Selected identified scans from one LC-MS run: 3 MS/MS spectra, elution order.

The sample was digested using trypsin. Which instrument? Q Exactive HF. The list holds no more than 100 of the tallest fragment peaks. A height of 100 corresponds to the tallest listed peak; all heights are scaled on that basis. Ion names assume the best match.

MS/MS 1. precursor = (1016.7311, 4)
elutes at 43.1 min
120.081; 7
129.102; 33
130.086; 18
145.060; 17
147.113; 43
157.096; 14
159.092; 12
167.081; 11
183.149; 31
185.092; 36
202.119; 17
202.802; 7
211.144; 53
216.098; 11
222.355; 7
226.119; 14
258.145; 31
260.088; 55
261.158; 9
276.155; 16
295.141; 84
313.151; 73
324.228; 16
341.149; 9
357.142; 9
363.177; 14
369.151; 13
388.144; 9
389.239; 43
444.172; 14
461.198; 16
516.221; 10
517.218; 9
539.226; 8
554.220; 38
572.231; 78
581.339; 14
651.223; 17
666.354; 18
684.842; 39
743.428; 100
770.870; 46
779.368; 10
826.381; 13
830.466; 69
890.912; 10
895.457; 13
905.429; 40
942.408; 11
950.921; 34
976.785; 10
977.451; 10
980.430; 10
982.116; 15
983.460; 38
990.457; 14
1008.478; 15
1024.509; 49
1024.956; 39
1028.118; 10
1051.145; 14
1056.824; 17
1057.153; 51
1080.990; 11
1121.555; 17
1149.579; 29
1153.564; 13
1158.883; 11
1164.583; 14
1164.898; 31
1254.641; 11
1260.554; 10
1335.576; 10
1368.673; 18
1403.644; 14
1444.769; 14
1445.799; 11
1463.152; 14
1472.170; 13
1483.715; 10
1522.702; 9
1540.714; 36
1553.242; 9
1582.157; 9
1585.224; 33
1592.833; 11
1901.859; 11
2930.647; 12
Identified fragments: y1 +K = 147.113; y2 +E = 276.155; y3 +L = 389.239; y7 = 743.428; y8 +S = 830.466; y12 = 1254.641; y14 +GG = 1368.673; y14++ = 684.842; y15 +D = 1483.715; y16 +G = 1540.714; y16++ = 770.870; y19++ +CEQ = 950.921; y21++ +LF = 1080.990; y27++ = 1403.644; y28++ +H = 1472.170; y30+++ +PQ = 1056.824; b2 +SG = 145.060; b3 +D = 260.088; b4 +P = 357.142; b5 +S = 444.172; b6 +Q = 572.231; b9 +PLL = 895.457; y1-H2O = 129.102; y1-NH3 = 130.086; y2-H2O = 258.145; y16-H2O = 1522.702; y17-NH3++ = 826.381; y18-NH3++ = 890.912; y19-NH3++ = 942.408; y28-H2O++ = 1463.152; b6-H2O = 554.220; PS-CO internal = 157.096; PS-H2O internal = 167.081; PL-CO internal = 183.149; PS internal = 185.092; PL internal = 211.144; SQ internal = 216.098; QP internal = 226.119; LF internal = 261.158; PSQ-H2O internal = 295.141; PSQ internal = 313.151; PLL internal = 324.228; PQH internal = 363.177; imm F = 120.081; y30+++ isotope = 1057.153
Match: SGDPSQPLLPQHSSLETQLFCEQGDGGTEGHSPSGILEK picked at isotope +1 [90%]; SGDPSQPLLPQ[+0.9840]HSSLETQLFCEQGDGGTEGHSPSGILEK [10%]

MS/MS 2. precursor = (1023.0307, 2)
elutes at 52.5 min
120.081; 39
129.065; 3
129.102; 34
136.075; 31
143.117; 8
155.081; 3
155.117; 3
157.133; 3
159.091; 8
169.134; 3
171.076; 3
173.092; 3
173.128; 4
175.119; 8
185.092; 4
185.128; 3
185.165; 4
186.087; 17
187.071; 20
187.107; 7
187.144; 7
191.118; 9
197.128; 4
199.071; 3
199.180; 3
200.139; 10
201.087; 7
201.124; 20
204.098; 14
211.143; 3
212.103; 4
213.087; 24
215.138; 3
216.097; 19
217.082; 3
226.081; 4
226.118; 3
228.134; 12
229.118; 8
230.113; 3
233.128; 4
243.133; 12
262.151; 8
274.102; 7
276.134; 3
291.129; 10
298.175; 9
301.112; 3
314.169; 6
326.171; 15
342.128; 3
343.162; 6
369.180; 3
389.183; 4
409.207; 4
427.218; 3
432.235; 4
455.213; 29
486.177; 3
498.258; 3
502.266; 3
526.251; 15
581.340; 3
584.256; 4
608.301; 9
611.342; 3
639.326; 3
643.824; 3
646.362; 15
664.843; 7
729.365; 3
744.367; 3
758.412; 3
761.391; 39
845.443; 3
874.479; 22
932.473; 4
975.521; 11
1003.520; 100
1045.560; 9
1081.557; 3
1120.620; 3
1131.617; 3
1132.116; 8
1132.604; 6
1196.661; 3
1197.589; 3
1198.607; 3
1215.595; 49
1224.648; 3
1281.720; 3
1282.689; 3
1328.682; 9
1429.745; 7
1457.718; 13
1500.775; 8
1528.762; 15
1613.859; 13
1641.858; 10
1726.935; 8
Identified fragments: y2 +QG = 204.098; y3 +S = 291.129; b3 +RFQ = 432.235; b5 +TI = 646.362; b6 +D = 761.391; b7 +I = 874.479; b8 +E = 1003.520; b10 +PD = 1215.595; b10++ = 608.301; b11 +I = 1328.682; b11++ = 664.843; b12 +E = 1457.718; b12++ = 729.365; b13 +A = 1528.762; b14 +L = 1641.858; y2-H2O = 186.087; y2-NH3 = 187.071; y3-NH3 = 274.102; b6-NH3 = 744.367; b10-H2O = 1197.589; a8 = 975.521; a13 = 1500.775; a14 = 1613.859; AL-CO internal = 157.133; EA-CO internal = 173.092; LS-CO internal = 173.128; PD-CO internal = 185.092; AL internal = 185.128; TI-CO internal = 187.144; TI-H2O internal = 197.128; EA internal = 201.087; LS internal = 201.124; QT-H2O internal = 212.103; PD internal = 213.087; TI internal = 215.138; SQ internal = 216.097; ID internal = 229.118; QT internal = 230.113; IE internal = 243.133; FQ internal = 276.134; IEA internal = 314.169; PDI internal = 326.171; EPD internal = 342.128; DIEP internal = 455.213; PDIEA internal = 526.251; imm F = 120.081
Match: RFQTIDIEPDIEALLSQG [99%]

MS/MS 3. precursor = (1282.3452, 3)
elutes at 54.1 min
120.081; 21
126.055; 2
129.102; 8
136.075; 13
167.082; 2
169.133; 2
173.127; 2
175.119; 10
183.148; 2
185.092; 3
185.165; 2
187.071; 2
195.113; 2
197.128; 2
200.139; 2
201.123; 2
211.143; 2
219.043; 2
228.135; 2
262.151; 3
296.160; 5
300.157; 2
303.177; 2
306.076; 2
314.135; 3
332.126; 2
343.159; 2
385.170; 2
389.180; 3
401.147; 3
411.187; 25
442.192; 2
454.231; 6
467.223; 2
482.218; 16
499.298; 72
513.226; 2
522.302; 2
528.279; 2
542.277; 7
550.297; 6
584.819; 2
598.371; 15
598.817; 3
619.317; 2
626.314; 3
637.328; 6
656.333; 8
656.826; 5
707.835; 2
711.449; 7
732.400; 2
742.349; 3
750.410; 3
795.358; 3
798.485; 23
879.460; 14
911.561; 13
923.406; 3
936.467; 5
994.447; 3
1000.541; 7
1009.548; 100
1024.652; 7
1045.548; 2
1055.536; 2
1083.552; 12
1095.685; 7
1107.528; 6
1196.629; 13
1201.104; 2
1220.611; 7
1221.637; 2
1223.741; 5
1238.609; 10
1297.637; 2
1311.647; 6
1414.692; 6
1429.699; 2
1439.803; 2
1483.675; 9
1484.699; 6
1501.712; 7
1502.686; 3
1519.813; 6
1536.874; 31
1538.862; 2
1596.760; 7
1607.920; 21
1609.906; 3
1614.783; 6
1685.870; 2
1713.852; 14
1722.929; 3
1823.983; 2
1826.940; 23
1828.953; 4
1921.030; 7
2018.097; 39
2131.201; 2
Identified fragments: y1 +R = 175.119; y2 +Q = 303.177; y4 +PV = 499.298; y5 +V = 598.371; y6 +L = 711.449; y7 +S = 798.485; y8 +L = 911.561; y9 +L = 1024.652; y10 +A = 1095.685; y11 +Q = 1223.741; y13 +SE = 1439.803; y14 +P = 1536.874; y15 +A = 1607.920; y16 +D = 1722.929; y17 +T = 1823.983; y18 +P = 1921.030; y19 +P = 2018.097; y19++ = 1009.548; y20 +L = 2131.201; b2 +GE = 187.071; b3 +L = 300.157; b5 +LH = 550.297; b6 +S = 637.328; b7 +L = 750.410; b8 +E = 879.460; b9 +G = 936.467; b10 +F = 1083.552; b10++ = 542.277; b11 +L = 1196.629; b11++ = 598.817; b12 +D = 1311.647; b12++ = 656.333; b13++ +C = 707.835; b14 +S = 1501.712; b15 +L = 1614.783; b16 +V = 1713.852; b17 +L = 1826.940; y19-H2O++ = 1000.541; b6-H2O = 619.317; b7-H2O = 732.400; b14-H2O = 1483.675; b14-H2O++ = 742.349; b15-H2O = 1596.760; a5 = 522.302; PS-H2O internal = 167.082; VP-CO internal = 169.133; SL-CO internal = 173.127; LP-CO internal = 183.148; PS internal = 185.092; PP internal = 195.113; VP internal = 197.128; VQ-CO internal = 200.139; SL internal = 201.123; LP internal = 211.143; DC internal = 219.043; VQ internal = 228.135; PPT internal = 296.160; DCS internal = 306.076; PTD internal = 314.135; LDC internal = 332.126; PTDA internal = 385.170; PPTD internal = 411.187; PSEQ internal = 442.192; HSLE internal = 467.223; PSEQA internal = 513.226; PSEQAL internal = 626.314; imm F = 120.081
Match: GELLHSLEGFLDCSLVLPPTDAPSEQALLSLVPVQR picked at isotope +1 [99%]